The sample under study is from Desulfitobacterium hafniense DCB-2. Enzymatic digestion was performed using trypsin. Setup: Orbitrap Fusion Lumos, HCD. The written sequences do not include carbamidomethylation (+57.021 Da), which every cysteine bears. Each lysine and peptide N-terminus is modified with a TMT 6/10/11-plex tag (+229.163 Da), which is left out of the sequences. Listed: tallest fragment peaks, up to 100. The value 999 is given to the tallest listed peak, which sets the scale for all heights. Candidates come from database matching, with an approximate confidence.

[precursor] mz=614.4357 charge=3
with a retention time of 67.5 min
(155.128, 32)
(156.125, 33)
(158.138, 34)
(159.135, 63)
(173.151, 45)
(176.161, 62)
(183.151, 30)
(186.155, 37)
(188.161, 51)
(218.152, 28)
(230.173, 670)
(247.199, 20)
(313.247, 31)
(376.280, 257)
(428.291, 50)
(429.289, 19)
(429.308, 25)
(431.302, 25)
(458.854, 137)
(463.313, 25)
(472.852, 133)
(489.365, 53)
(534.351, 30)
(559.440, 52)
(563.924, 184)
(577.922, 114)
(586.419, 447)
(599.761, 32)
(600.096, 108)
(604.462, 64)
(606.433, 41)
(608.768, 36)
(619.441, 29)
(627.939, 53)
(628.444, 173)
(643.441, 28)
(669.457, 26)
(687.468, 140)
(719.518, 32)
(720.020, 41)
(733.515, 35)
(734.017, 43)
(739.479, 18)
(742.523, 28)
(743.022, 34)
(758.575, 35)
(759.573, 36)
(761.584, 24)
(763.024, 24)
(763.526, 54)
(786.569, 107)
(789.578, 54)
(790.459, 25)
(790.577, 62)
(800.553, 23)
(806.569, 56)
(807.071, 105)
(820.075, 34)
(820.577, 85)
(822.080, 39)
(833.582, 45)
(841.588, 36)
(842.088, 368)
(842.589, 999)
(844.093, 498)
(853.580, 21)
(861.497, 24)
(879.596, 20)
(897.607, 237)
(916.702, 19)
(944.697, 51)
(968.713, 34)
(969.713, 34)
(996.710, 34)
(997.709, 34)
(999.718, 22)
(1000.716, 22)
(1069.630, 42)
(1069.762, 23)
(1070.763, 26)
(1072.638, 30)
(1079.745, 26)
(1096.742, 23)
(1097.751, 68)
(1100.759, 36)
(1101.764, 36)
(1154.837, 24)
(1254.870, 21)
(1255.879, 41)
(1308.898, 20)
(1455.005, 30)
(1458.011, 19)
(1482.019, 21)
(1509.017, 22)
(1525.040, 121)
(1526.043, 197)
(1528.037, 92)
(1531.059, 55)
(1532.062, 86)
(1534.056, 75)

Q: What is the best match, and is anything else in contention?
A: KKPLTPLK
Confidence in the match: very strong, 99%

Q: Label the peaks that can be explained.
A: 230.173 [intact tag], 586.419 [y3], 376.280 [y1], 897.607 [y6], 628.444 [b5^2], 687.468 [y4], 472.852 [b2^2], 577.922 [b4^2], 627.939 [y7^2], 489.365 [y2], 559.440 [a1], 944.697 [b2], 734.017 [b7^2 iso1], 1255.879 [b5], 733.515 [b7^2], 619.441 [b5-H2O^2], 669.457 [y4-H2O], 1154.837 [b4], 800.553 [y5], 1254.870 [y7], 879.596 [y6-H2O], 916.702 [a2]